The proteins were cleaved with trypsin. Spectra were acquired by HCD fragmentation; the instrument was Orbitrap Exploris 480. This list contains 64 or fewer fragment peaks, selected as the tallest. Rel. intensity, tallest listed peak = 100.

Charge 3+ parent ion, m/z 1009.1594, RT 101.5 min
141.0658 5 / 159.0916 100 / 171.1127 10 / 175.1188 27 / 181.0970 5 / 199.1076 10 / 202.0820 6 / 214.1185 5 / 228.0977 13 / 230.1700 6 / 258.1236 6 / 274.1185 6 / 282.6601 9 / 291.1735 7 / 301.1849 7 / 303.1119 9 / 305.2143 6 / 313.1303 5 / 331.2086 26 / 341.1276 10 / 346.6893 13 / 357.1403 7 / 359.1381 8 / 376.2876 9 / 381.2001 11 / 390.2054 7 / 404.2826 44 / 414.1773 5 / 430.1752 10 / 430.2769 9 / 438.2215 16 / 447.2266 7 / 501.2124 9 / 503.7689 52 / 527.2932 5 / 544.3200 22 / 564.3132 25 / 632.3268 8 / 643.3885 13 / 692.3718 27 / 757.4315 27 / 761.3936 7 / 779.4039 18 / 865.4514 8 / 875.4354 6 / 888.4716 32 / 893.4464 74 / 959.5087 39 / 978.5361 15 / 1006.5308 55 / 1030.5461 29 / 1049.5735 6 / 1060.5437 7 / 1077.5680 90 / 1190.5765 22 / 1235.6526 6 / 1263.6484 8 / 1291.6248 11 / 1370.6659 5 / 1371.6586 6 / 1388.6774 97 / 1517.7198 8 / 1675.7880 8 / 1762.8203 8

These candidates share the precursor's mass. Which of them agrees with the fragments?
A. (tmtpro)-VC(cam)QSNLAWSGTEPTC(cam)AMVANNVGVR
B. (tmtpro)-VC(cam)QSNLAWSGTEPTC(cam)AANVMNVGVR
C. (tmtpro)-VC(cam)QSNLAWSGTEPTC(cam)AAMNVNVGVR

C = (tmtpro)-VC(cam)QSNLAWSGTEPTC(cam)AAMNVNVGVR.

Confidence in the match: 99%
Fragment ions: 159.0916 immonium W, 1388.6774 y13+, 1077.5680 b7+, 893.4464 b5+, 1006.5308 b6+, 404.2826 b1+, 959.5087 y9+, 888.4716 y8+, 1030.5461 y10+, 757.4315 y7+, 175.1188 y1+, 692.3718 b3+, 331.2086 y3+, 564.3132 b2+, 1190.5765 y11+, 544.3200 y5+, 779.4039 b4+, 978.5361 a6+, 643.3885 y6+, 1291.6248 y12+, 430.1752 int. PTC(cam)A, 341.1276 int. PTC(cam)-H2O, 171.1127 int. PT-CO, 199.1076 int. PT, 430.2769 y4+, 376.2876 a1+, 303.1119 int. C(cam)AA, 501.2124 int. PTC(cam)AA, 359.1381 int. PTC(cam), 1675.7880 y16+, 1517.7198 y14+, 1263.6484 b8+, 865.4514 a5+, 1762.8203 y17+, 1060.5437 b7-NH3+, 761.3936 b4-H2O+, 258.1236 int. AW, 1049.5735 a7+, 202.0820 int. SN, 1235.6526 a8+, 1371.6586 y13-NH3+, 305.2143 whole tag, 274.1185 int. WS, 875.4354 b5-H2O+, 181.0970 int. PT-H2O, 527.2932 y5-NH3+, 1370.6659 y13-H2O+, 214.1185 int. NV